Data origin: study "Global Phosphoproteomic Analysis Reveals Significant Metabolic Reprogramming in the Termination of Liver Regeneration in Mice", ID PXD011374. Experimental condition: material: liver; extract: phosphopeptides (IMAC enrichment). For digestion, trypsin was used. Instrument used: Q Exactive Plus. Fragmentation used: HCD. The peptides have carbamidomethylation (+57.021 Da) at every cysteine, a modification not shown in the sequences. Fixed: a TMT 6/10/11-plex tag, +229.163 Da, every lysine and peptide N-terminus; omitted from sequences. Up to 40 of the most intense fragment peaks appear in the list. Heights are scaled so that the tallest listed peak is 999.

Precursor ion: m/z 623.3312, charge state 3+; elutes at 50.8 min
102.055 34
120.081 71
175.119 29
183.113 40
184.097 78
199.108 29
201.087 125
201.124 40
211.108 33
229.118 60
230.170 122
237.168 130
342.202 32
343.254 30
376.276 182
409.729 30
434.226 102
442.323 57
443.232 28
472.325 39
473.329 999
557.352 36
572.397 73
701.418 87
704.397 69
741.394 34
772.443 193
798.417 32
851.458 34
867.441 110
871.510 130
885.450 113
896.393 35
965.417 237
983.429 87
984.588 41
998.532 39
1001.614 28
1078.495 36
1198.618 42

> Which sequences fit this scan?
LVDS[Phospho]DGSLAEVPK (prob. 99%)

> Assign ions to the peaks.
{"imm. E": 102.055, "internal SL-H2O": 183.113, "internal AE": 201.087, "internal SL": 201.124, "internal EV-H2O": 211.108, "internal EV": 229.118, "whole tag": 230.170, "y2 2+": 237.168, "b1": 343.254, "y1": 376.276, "b2": 442.323, "y2": 473.329, "b3": 557.352, "y3": 572.397, "b5-H3PO4": 741.394, "b6-H3PO4": 798.417, "b7-H3PO4": 885.450, "b6": 896.393, "b7-H2O": 965.417, "b7": 983.429, "b8-H3PO4": 998.532, "b8-H2O": 1078.495, "b10-H3PO4": 1198.618}

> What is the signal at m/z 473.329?
The peak at m/z 473.329 is the ion y2, which here means the last 2 residues (PK), charge 1+.

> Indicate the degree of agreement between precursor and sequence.
Against the calculated m/z of 623.3321, the error is -1.5 ppm.

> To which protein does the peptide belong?
Metalloreductase STEAP3 (Steap3, Q8CI59), residues 14 to 26.

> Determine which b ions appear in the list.
b1, b2, b3, b6 and b7.